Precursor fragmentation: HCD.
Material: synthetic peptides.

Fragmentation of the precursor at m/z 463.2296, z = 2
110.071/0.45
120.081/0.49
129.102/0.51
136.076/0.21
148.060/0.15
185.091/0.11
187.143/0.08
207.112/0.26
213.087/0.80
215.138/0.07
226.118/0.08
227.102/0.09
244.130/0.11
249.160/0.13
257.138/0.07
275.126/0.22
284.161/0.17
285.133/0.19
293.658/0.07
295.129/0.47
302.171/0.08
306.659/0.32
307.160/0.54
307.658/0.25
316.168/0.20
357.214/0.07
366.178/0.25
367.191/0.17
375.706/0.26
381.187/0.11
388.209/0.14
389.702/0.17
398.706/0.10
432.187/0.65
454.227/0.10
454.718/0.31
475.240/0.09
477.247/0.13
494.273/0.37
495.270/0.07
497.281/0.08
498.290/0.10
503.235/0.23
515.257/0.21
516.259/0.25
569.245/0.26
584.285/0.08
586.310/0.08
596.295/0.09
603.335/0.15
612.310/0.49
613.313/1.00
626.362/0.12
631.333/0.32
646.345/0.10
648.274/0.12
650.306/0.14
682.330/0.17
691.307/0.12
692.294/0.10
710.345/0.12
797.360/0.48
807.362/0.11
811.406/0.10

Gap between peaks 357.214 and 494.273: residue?
They sit 137.059 apart, and that matches histidine (H) (residue mass 137.059).

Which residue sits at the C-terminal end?
Glutamate [E].

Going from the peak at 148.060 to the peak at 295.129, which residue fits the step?
For a gap of 147.069, the match is phenylalanine (F), with residue mass 147.068.

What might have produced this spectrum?
KDIHHFE (99%)

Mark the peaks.
110.071: imm. H; 120.081: imm. F; 148.060: y1; 226.118: b2-H2O; 227.102: b2-NH3; 244.130: b2; 257.138: internal-HF-CO; 275.126: internal-HH; 285.133: internal-HF; 295.129: y2; 307.160: b5-H2O 2+; 307.658: b5-NH3 2+; 316.168: b5 2+; 357.214: b3; 366.178: internal-DIH; 381.187: b6-NH3 2+; 388.209: internal-IHH; 389.702: b6 2+; 432.187: y3; 454.227: prec-H2O 2+; 454.718: prec-NH3 2+; 477.247: b4-NH3; 494.273: b4; 503.235: internal-DIHH; 569.245: y4; 603.335: a5; 613.313: b5-H2O; 631.333: b5; 682.330: y5; 797.360: y6

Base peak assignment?
The ion b5-H2O gives the peak at m/z 613.313; it corresponds to the first 5 residues (KDIHH), charge 1+ after loss of water.

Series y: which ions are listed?
y1, y2, y3, y4, y5 and y6.

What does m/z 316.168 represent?
For m/z 316.168, the assignment is b5 2+: the first 5 residues (KDIHH), charge 2+.

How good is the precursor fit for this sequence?
The expected m/z is 463.2300, making the error -0.8 ppm.